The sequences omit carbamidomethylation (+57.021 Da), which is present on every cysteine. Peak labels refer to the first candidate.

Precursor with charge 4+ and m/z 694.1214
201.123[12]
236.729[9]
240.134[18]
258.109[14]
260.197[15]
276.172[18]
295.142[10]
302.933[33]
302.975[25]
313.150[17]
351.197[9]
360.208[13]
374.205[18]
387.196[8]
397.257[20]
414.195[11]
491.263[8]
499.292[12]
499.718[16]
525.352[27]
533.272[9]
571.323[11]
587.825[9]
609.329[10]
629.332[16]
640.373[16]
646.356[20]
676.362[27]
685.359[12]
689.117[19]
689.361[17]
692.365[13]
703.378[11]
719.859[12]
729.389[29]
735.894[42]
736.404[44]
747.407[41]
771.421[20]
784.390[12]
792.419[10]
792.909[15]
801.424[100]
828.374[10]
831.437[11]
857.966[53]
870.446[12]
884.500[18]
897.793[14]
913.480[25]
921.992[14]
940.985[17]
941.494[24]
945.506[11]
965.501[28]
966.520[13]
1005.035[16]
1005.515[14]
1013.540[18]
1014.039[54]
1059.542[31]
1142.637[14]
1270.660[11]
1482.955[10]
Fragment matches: 201.123: int SL, 258.109: int EQ, 260.197: y2, 276.172: b2, 295.142: int PSQ-H2O, 313.150: int PSQ, 374.205: b6²⁺, 387.196: b3-H2O, 397.257: y3, 414.195: int TPSQ, 525.352: y4, 533.272: b4, 571.323: y9²⁺, 629.332: b5-NH3, 640.373: y5, 646.356: b5, 676.362: y17³⁺, 729.389: b6-H2O, 735.894: y12²⁺, 747.407: b6, 771.421: y6, 792.419: y13-H2O²⁺, 792.909: y13-NH3²⁺, 801.424: y13²⁺, 857.966: y14²⁺, 884.500: y7, 913.480: b8-H2O, 921.992: y15²⁺, 965.501: y16²⁺, 1005.035: y17-H2O²⁺, 1005.515: y17-NH3²⁺, 1013.540: y8, 1014.039: y17²⁺, 1059.542: b9
Peptide candidates: {"FKEQLTPSQIMSLEKEIMDKHLK": "near certain"}
Elemental formula: C123H205N31O37S2
Mass error: +0.4 ppm
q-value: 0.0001
Stretches of unproven order: F1-K2, E3-Q4, S12-E14, L22-K23

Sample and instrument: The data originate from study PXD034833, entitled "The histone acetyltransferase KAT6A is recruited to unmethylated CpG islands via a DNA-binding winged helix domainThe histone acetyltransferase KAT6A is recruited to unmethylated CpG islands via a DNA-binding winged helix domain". The sample under study is from Homo sapiens. Affinity purification–mass spectrometry to identify interaction partners of the histone acetyltransferase KAT6A. FLAG-HA-tagged wild-type KAT6A, a winged helix WH1 KQ-AA DNA-binding mutant and a FLAG-HA-GFP control were stably expressed in HEK293 cells and immunoprecipitated, in biological triplicates. Conditions of this sample: strain: HEK293; material: cells; extract: FLAG immunoprecipitation. The enzyme used for digestion was trypsin. Recorded with HCD fragmentation (instrument: Q Exactive HF).